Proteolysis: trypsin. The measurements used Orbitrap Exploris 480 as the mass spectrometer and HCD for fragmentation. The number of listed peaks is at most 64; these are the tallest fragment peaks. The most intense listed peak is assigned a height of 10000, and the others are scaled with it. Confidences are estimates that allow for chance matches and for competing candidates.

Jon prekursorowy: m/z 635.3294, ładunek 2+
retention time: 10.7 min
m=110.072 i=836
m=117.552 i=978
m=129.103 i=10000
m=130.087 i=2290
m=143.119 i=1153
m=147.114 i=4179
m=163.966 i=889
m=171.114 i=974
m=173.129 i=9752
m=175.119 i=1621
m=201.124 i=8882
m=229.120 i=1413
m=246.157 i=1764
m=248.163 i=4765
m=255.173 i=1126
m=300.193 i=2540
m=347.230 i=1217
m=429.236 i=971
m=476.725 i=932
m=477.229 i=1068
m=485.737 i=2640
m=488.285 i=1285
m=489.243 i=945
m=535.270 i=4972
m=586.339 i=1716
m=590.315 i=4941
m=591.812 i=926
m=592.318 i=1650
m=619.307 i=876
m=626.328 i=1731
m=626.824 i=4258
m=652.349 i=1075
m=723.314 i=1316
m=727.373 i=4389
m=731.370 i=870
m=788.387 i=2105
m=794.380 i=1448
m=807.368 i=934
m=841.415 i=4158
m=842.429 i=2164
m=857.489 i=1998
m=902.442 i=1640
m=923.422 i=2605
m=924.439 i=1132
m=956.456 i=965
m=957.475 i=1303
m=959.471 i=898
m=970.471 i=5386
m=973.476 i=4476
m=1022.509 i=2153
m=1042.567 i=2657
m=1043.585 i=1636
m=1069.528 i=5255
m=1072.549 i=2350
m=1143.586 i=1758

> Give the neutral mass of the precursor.
Taking the proton mass 1.00728 off the m/z and then multiplying by 2 gives 1268.644 Da.

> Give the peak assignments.
y1 +K: 147.11
y2 +T: 248.16
y3 +V: 347.23
y6 +GGE: 590.32
y7 +H: 727.37
y8 +N: 841.42
y9 +E: 970.47
y9²⁺: 485.74
y10 +V: 1069.53
y10²⁺: 535.27
y11²⁺ +L: 591.81
b2 +SL: 201.12
b3 +V: 300.19
b4 +E: 429.24
b8: 794.38
b9 +E: 923.42
b10 +V: 1022.51
y1-H2O: 129.10
y1-NH3: 130.09
y9-H2O²⁺: 476.73
y9-NH3²⁺: 477.23
a2: 173.13
parent-H2O²⁺: 626.33
parent-NH3²⁺: 626.82
int(VE): 229.12
imm. H: 110.07

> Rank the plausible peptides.
SLVENHGGEVTK (confidence 0.99)